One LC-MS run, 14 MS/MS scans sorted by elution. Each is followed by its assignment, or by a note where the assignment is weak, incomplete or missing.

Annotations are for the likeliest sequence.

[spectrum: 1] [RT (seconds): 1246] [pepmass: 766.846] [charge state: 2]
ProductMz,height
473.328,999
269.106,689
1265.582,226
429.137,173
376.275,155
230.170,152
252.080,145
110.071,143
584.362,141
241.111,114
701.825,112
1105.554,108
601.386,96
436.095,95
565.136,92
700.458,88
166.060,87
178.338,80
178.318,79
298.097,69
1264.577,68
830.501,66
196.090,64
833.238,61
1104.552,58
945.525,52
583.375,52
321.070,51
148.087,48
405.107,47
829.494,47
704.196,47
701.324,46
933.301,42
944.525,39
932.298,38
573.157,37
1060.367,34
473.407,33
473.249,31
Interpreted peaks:
376.275	y1
473.328	y2
601.386	y3
700.458	y4
829.494	y5
944.525	y6
1104.552	y7
1264.577	y8
701.324	y9++
269.106	b2
429.137	b3
704.196	b5
833.238	b6
932.298	b7
1060.367	b8
583.375	y3-H2O
584.362	y3-NH3
241.111	a2
298.097	internal HC[+57.0215]
321.070	internal C[+57.0215]C[+57.0215]
405.107	internal C[+57.0215]DE
436.095	internal C[+57.0215]C[+57.0215]D
565.136	internal C[+57.0215]C[+57.0215]DE
573.157	internal HC[+57.0215]C[+57.0215]D
110.071	imm H
230.170	tag ion
933.301	b7 isotope
Candidate: MHC[+57.0215]C[+57.0215]DEVQPK[+229.1629] - high, 99%

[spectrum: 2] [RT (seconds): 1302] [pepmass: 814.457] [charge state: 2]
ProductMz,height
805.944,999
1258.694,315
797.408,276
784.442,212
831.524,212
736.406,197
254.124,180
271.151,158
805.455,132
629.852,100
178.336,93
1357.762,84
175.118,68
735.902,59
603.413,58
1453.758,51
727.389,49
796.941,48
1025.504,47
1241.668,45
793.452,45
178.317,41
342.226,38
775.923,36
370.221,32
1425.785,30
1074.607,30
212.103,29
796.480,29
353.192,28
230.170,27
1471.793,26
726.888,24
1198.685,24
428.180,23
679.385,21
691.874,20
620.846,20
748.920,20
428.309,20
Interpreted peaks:
175.118	y1
603.413	y3
831.524	y5
1074.607	y8
1258.694	y10
629.852	y10++
1357.762	y11
679.385	y11++
271.151	b2
370.221	b3
1025.504	b10
691.874	b11++
1241.668	y10-NH3
620.846	y10-H2O++
748.920	y12-NH3++
254.124	b2-NH3
353.192	b3-NH3
342.226	a3
805.455	precursor-H2O++
805.944	precursor-NH3++
428.180	internal PSAGD
230.170	tag ion
Candidate: NRVPSAGDVEK[+229.1629]AR - high, 99%

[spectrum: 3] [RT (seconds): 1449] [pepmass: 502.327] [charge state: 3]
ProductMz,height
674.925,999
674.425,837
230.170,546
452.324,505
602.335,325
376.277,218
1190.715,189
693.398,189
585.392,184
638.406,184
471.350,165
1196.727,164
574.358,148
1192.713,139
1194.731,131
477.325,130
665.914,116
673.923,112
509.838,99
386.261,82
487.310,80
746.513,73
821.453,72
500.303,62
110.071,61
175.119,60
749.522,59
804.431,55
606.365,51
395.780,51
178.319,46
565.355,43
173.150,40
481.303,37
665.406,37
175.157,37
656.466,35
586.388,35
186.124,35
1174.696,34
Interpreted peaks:
376.277	y1
395.780	y3++
452.324	y4++
509.838	y5++
574.358	y6++
487.310	b2
602.335	b3
565.355	b6++
230.170	tag ion
Candidate: K[+229.1629]EDLGK[+229.1629]K[+229.1629] - medium, 75%; alternatively [+229.1629]-KEDLGK[+229.1629]K[+229.1629] - very low, 10%

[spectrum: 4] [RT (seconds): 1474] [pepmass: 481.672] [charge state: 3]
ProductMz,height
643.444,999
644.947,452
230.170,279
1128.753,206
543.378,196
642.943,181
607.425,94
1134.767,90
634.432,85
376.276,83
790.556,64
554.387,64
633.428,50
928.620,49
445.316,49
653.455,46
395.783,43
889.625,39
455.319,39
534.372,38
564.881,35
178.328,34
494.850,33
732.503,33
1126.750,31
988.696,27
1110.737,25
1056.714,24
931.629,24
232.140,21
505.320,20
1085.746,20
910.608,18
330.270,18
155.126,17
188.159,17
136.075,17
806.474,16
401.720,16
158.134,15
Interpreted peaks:
376.276	y1
790.556	y3
395.783	y3++
889.625	y4
445.316	y4++
988.696	y5
494.850	y5++
1085.746	y6
543.378	y6++
455.319	b2
554.387	b3
653.455	b4
534.372	b6++
330.270	a1
230.170	tag ion
Candidate: K[+229.1629]PVVGK[+229.1629]K[+229.1629] - medium, 80%

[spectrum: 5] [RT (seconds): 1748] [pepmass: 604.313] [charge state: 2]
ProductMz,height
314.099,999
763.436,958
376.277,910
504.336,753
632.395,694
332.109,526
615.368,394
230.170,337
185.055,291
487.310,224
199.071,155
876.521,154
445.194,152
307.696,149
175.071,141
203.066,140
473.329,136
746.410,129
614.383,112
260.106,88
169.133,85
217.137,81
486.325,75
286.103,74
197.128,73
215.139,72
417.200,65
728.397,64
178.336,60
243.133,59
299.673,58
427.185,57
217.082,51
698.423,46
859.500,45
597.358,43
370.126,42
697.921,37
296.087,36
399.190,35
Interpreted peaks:
376.277	y1
504.336	y2
632.395	y3
763.436	y4
876.521	y5
203.066	b2
332.109	b3
445.194	b4
486.325	y2-H2O
487.310	y2-NH3
614.383	y3-H2O
615.368	y3-NH3
746.410	y4-NH3
859.500	y5-NH3
185.055	b2-H2O
314.099	b3-H2O
427.185	b4-H2O
175.071	a2
417.200	a4
199.071	internal SE-H2O
215.139	internal EI-CO
217.082	internal SE
243.133	internal EI
260.106	internal MQ
230.170	tag ion
Candidate: DSEIMQQK[+229.1629] - high, 99%

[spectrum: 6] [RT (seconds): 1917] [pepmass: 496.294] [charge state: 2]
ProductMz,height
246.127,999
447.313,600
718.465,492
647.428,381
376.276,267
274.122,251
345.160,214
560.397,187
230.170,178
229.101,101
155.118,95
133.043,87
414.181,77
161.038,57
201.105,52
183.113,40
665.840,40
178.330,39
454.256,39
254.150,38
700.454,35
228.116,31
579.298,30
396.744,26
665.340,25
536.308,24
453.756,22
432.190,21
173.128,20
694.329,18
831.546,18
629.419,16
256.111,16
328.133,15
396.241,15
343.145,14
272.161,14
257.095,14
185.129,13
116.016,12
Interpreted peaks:
376.276	y1
447.313	y2
560.397	y3
647.428	y4
718.465	y5
831.546	y6
274.122	b2
345.160	b3
432.190	b4
629.419	y4-H2O
700.454	y5-H2O
256.111	b2-H2O
414.181	b4-H2O
133.043	a1
246.127	a2
185.129	internal LA
254.150	internal LAS-H2O
272.161	internal LAS
230.170	tag ion
Candidate: C[+57.0215]LASIAK[+229.1629] - high, 99%

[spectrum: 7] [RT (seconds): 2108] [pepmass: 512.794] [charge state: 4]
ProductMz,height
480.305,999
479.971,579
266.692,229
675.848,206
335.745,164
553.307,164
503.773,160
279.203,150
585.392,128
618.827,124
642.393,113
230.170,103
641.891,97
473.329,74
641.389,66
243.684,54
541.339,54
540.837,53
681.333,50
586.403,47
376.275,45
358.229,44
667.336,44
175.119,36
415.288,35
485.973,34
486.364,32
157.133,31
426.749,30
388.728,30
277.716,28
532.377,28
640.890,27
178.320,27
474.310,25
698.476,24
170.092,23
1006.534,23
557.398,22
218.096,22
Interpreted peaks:
175.119	y1
532.377	y2
266.692	y2++
388.728	y4++
1006.534	y6
503.773	y6++
553.307	y7++
618.827	y8++
675.848	y9++
415.288	b2
585.392	b4
698.476	b5
667.336	y9-NH3++
486.364	a3
557.398	a4
230.170	tag ion
Candidate: K[+229.1629]GVAINMVTEEDK[+229.1629]R - high, 98%

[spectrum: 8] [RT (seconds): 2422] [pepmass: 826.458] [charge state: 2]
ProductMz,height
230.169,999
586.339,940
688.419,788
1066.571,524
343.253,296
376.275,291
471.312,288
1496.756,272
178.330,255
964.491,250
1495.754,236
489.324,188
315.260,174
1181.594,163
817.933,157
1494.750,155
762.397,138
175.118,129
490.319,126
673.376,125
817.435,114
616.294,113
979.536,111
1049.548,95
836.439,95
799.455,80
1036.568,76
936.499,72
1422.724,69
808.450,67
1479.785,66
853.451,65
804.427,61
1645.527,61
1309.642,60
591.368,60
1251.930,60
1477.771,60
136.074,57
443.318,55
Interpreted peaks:
376.275	y1
490.319	y2
591.368	y3
688.419	y4
979.536	y6
1066.571	y7
1181.594	y8
343.253	b1
471.312	b2
586.339	b3
673.376	b4
836.439	b5
964.491	b6
799.455	y5-NH3
1049.548	y7-NH3
315.260	a1
443.318	a2
936.499	a6
136.074	imm Y
230.169	tag ion
Candidate: [+229.1629]-LQN[+0.9840]SYQPTNK[+229.1629] - high, 99%

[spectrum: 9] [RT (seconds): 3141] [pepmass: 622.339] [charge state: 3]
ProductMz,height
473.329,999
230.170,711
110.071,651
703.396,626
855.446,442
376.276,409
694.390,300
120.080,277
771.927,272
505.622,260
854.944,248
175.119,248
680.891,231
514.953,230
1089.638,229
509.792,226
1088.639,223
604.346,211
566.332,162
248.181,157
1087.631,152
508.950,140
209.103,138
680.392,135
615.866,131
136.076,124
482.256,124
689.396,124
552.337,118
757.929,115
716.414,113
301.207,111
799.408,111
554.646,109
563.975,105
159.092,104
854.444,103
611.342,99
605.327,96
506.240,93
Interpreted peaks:
175.119	y1
506.240	y4
509.792	b5++
566.332	b6++
615.866	b7++
680.392	b8++
230.170	tag ion
Candidate: [+229.1629]-K[+229.1629]EGMNIVEAMER - medium, 75%

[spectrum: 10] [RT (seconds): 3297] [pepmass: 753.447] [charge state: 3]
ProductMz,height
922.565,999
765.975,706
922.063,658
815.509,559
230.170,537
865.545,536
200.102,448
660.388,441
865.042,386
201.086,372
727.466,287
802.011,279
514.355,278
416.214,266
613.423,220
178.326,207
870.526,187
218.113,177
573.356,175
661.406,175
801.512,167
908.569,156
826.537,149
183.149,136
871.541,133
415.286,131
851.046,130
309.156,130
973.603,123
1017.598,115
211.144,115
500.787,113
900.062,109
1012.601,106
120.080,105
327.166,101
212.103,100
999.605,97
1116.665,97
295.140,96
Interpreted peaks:
218.113	y2
416.214	y4
573.356	b3
660.388	b4
870.526	b6
1017.598	b7
1116.665	b8
765.975	b10++
815.509	b11++
865.042	b12++
922.063	b13++
200.102	y2-H2O
201.086	y2-NH3
500.787	b7-NH3++
1012.601	b15-NH3++
183.149	internal PL-CO
211.144	internal PL
212.103	internal NP
309.156	internal PTQ-H2O
327.166	internal PTQ
415.286	internal GK[+229.1629]
514.355	internal VGK[+229.1629]
613.423	internal VGK[+229.1629]V
120.080	imm F
230.170	tag ion
865.545	b12++ isotope
922.565	b13++ isotope
Candidate: NTK[+229.1629]SPLFVGK[+229.1629]VVNPTQA - high, 99%

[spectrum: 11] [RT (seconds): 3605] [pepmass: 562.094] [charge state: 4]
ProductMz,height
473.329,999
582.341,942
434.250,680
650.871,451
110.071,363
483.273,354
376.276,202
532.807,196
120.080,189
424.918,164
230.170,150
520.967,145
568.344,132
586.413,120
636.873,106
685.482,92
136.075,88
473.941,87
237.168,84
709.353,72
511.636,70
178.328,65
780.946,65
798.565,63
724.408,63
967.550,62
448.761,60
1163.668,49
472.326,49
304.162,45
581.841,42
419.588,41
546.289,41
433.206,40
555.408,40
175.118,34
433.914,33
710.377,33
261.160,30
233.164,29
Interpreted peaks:
376.276	y1
473.329	y2
237.168	y2++
586.413	y3
685.482	y4
798.565	y5
448.761	b6++
967.550	b7
532.807	b8++
1163.668	b9
582.341	b9++
650.871	b10++
434.250	b10+++
724.408	b11++
483.273	b11+++
780.946	b12++
520.967	b12+++
233.164	internal FL-CO
261.160	internal FL
110.071	imm H
120.080	imm F
230.170	tag ion
Candidate: [+229.1629]-RDVAPQAPVHFLVIPK[+229.1629] - high, 99%

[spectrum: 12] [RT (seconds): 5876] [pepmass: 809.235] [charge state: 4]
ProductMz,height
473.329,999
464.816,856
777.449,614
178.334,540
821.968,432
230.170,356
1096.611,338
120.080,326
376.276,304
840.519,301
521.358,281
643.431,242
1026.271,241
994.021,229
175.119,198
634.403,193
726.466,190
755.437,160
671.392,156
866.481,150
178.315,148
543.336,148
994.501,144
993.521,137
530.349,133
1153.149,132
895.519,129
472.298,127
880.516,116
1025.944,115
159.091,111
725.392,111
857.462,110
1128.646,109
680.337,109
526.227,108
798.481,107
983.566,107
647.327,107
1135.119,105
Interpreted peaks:
175.119	y1
1128.646	y10
777.449	y14++
983.566	y18++
1096.611	y20++
1153.149	y21++
464.816	b4++
521.358	b5++
634.403	b7++
726.466	b9++
840.519	b11++
120.080	imm F
230.170	tag ion
Candidate: [+229.1629]-LLK[+229.1629]DLPELALDTPRAPQLVGQFIAR at M+1 - fairly high, 90%

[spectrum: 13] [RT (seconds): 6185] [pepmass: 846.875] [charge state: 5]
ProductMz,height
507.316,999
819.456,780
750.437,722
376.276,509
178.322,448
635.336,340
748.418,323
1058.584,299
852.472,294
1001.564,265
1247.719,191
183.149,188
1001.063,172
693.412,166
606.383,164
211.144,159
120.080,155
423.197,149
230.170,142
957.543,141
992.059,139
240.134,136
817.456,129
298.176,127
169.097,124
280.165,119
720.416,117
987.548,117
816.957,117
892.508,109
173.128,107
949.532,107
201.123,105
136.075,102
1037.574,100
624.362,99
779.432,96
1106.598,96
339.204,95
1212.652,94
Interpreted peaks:
376.276	y1
507.316	y2
606.383	y3
693.412	y4
750.437	y5
1037.574	y8
1247.719	y10
624.362	y10++
635.336	b4
748.418	b5
819.456	b6
987.548	b8
1058.584	b9
816.957	b14++
852.472	b15++
957.543	b17++
1001.063	b18++
1106.598	b20++
992.059	b18-H2O++
1212.652	b22-NH3++
169.097	internal AP
173.128	internal LS-CO
183.149	internal PL-CO
201.123	internal LS
211.144	internal PL
240.134	internal APA
280.165	internal PLS-H2O
298.176	internal PLS
339.204	internal PLQ
120.080	imm F
230.170	tag ion
817.456	b14++ isotope
1001.564	b18++ isotope
Candidate: [+229.1629]-NSFGLAPAAPLQVHAPLSPNQTVEISLPLSTVGSVMK[+229.1629] at M+1 - fairly high, 90%

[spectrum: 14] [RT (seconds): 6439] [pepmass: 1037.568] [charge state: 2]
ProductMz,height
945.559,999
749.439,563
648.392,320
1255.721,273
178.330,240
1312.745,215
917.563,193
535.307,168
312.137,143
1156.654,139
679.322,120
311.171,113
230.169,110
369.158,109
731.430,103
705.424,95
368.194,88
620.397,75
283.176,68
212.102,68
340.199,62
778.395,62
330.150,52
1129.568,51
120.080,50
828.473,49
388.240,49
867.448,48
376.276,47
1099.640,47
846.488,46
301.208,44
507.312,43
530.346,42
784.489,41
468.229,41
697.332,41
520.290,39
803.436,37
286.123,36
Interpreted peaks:
1129.568	y12
301.208	b1
388.240	b2
535.307	b3
648.392	b4
749.439	b5
846.488	b6
945.559	b7
1099.640	b9
1156.654	b10
1255.721	b11
1312.745	b12
731.430	b5-H2O
828.473	b6-H2O
507.312	a3
620.397	a4
917.563	a7
212.102	internal PGG
286.123	internal GPM
311.171	internal VPGG
312.137	internal PMT-H2O
330.150	internal PMT
368.194	internal PGGVG
120.080	imm F
230.169	tag ion
Candidate: [+229.1629]-ASFITPVPGGVGPMTVAML - high, 99%

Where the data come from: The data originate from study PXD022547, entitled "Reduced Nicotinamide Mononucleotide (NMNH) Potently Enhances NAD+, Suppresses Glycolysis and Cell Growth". Sample origin: Homo sapiens. Recorded for this sample: material: cultured cells. Proteolysis was carried out with trypsin. Setup: Orbitrap Fusion Lumos, HCD.